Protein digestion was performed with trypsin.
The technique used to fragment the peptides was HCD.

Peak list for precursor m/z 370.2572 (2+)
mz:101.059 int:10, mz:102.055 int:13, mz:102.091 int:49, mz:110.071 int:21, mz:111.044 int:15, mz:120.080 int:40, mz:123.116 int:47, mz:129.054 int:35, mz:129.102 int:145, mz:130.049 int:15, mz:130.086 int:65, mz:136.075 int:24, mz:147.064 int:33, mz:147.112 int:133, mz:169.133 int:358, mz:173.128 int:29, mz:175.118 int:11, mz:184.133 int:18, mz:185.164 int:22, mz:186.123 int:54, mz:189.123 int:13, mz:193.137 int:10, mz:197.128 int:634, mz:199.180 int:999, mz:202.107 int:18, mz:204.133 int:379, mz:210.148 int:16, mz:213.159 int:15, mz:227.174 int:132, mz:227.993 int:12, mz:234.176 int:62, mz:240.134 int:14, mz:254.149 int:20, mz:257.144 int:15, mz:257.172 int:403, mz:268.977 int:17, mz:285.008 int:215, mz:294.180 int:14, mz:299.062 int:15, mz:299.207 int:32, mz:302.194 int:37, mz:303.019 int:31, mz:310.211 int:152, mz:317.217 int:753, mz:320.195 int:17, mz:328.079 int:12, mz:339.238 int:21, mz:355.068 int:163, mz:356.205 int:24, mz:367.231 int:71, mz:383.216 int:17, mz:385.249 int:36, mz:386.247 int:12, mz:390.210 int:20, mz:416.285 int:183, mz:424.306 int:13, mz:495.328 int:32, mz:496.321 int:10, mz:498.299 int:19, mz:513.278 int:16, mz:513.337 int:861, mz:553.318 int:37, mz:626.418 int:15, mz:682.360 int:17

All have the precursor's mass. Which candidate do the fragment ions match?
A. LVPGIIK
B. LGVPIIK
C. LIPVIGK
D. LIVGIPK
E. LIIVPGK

Option C, LIPVIGK.

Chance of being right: 99%
Peaks accounted for: 129.102: y1-H2O, 130.086: y1-NH3, 147.112: y1, 169.133: int(PV-CO), 185.164: int(VI-CO), 186.123: y2-H2O, 197.128: int(PV), 199.180: a2, 204.133: y2, 213.159: int(VI), 227.174: b2, 257.172: y5^2, 299.207: y3-H2O, 310.211: int(IPV), 317.217: y3, 367.231: int(PVIG), 416.285: y4, 513.337: y5, 626.418: y6